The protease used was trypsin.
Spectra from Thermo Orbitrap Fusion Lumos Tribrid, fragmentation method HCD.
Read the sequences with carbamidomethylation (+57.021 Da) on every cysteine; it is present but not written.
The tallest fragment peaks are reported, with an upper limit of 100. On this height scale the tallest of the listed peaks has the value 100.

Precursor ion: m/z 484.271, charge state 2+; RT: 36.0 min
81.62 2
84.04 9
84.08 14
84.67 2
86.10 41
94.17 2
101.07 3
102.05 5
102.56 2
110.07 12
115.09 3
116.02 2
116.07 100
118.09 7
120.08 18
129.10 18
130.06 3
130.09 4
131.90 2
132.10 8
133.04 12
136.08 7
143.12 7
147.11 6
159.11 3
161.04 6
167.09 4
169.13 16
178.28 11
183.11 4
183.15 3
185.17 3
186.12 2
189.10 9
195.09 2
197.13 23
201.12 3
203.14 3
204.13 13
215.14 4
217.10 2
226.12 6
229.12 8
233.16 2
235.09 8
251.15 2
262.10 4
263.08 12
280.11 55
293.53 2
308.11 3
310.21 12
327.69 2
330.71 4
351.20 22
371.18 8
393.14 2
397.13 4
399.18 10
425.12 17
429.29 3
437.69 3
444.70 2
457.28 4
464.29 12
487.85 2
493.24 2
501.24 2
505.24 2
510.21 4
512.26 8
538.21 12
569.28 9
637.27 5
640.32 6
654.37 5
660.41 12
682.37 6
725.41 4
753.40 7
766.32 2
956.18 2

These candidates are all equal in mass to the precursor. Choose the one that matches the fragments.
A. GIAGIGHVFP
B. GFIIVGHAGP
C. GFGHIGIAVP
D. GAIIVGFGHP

Answer: C, GFGHIGIAVP. The number of matched b and y ions is 1 for A, 1 for B, 7 for C and 1 for D.

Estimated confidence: secure
Explained peaks: 86.10 imm. L/I, 110.07 imm. H, 116.07 y(1), 120.08 imm. F, 197.13 y(2)-H2O, 215.14 y(2), 371.18 a(4), 399.18 b(4), 512.26 b(5), 569.28 b(6), 654.37 a(7), 682.37 b(7), 725.41 a(8), 753.40 b(8)